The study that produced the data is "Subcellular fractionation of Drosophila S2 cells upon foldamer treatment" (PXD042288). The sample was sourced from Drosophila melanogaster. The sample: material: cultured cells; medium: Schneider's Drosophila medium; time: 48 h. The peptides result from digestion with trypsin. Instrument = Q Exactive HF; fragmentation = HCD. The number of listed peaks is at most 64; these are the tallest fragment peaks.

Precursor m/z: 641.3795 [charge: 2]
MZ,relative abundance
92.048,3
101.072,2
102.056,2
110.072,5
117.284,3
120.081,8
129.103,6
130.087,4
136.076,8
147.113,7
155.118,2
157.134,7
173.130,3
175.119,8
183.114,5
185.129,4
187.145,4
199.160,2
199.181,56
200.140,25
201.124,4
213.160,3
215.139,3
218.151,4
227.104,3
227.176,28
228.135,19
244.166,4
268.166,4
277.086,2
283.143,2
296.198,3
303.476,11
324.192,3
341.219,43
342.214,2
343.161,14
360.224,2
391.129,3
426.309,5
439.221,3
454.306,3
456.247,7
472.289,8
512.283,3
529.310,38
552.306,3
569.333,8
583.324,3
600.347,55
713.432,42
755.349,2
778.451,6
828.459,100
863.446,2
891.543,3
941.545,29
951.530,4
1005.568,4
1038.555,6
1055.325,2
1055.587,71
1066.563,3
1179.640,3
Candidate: LINIDIAGPTVR
Conf.: 99%
Modified residues: none
Intensity explained: 82%
From protein: Probable serine hydrolase (kraken, O18391)
Residues: 158-169
Species: Drosophila melanogaster
Order not fixed by the main ion series: P9-V11
What each peak is: 157.134 [int IA-28], 173.130 [int TV-28], 175.119 [y1], 183.114 [int TV-18], 185.129 [int IA], 199.181 [a2], 200.140 [int IN-28], 201.124 [int TV], 227.176 [b2], 228.135 [int IN], 324.192 [b3-17], 341.219 [b3], 343.161 [int NID], 426.309 [a4], 454.306 [b4], 456.247 [int INID], 472.289 [y4], 512.283 [y5-17], 529.310 [y5], 552.306 [b5-17], 569.333 [b5], 583.324 [y6-17], 600.347 [y6], 713.432 [y7], 828.459 [y8], 941.545 [y9], 1038.555 [y10-17], 1055.587 [y10]